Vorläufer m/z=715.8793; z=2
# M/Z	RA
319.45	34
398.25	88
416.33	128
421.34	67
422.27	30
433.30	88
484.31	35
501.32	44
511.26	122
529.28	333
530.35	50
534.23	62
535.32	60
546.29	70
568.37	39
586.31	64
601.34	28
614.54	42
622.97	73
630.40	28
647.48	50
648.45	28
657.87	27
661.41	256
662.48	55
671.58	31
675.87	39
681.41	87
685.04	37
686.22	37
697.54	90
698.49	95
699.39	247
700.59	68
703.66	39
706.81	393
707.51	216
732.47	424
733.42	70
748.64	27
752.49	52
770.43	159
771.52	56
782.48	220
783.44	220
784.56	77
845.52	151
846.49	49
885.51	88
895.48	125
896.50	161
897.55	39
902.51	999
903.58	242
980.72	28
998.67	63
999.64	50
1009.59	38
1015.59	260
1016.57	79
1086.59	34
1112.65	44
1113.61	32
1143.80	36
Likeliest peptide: ADTGAIGLADINATK
Conf.: firm
Other contenders: none
Chemical formula: C60H103N17O23 | Theoretical neutral mass: 1429.7413 Da | Precursor mass error: +1.9 ppm | Cleavages seen: 11 of 14 | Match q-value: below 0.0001 | Neutral mass: 1429.744 Da
Labelled peaks: {"398.25": "b5-H2O", "416.33": "b5", "433.30": "y4", "501.32": "a6", "511.26": "b6-H2O", "529.28": "b6", "530.35": "b6 isotope", "546.29": "y5", "568.37": "b7-H2O", "586.31": "b7", "622.97": "y13++", "661.41": "y6", "662.48": "y6 isotope", "681.41": "b8-H2O", "699.39": "b8", "700.59": "b8 isotope", "706.81": "parent-H2O++", "732.47": "y7", "733.42": "y7 isotope", "752.49": "b9-H2O", "770.43": "b9", "771.52": "b9 isotope", "845.52": "y8", "846.49": "y8 isotope", "885.51": "b10", "902.51": "y9", "903.58": "y9 isotope", "1015.59": "y10", "1016.57": "y10 isotope", "1086.59": "y11", "1112.65": "b12", "1113.61": "b12 isotope", "1143.80": "y12"}

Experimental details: The study's record names Bathymodiolus thermophilus and Bathymodiolus azoricus. Experimental condition: material: gill tissue. The enzyme used for digestion was trypsin. Fragments were measured at unit resolution, so match them within 0.5 m/z.